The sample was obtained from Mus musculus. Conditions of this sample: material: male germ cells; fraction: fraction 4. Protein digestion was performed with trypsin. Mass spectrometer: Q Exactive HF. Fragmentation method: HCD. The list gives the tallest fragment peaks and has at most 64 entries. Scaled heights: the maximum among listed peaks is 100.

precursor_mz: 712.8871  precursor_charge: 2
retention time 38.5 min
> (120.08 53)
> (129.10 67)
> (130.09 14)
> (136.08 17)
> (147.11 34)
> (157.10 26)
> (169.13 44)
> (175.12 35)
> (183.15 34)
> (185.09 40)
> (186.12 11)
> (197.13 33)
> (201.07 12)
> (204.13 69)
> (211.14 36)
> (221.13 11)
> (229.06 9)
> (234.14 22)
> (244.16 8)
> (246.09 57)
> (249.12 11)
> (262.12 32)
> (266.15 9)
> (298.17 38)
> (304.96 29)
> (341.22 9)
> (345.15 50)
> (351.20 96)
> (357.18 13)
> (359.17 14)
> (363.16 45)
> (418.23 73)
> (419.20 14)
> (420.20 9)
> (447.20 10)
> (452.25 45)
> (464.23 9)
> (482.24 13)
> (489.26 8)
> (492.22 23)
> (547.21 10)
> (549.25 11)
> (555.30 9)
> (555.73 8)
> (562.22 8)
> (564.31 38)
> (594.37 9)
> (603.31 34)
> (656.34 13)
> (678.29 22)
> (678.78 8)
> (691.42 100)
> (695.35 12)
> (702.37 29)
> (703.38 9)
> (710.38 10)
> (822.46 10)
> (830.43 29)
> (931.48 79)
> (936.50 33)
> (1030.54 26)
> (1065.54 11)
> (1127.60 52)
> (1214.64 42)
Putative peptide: LPSPVTQVNAPSSK (0.99)
Molecular formula: C62H105N17O21
Calculated monoisotopic mass: 1423.7671 Da
Neutral mass: 1423.760 Da
Residues the ladder does not order: P11-S12
Fragment annotation:
y1-H2O 129.10
y1-NH3 130.09
y1 147.11
a2 183.15
b2 211.14
y2 234.14
b3 298.17
y4 418.23
y5 489.26
y11-H2O 2+ 555.30
y11 2+ 564.31
y6 603.31
y13 2+ 656.34
y7 702.37
b8 822.46
y8 830.43
y9 931.48
b9 936.50
y10 1030.54
y11 1127.60
y12 1214.64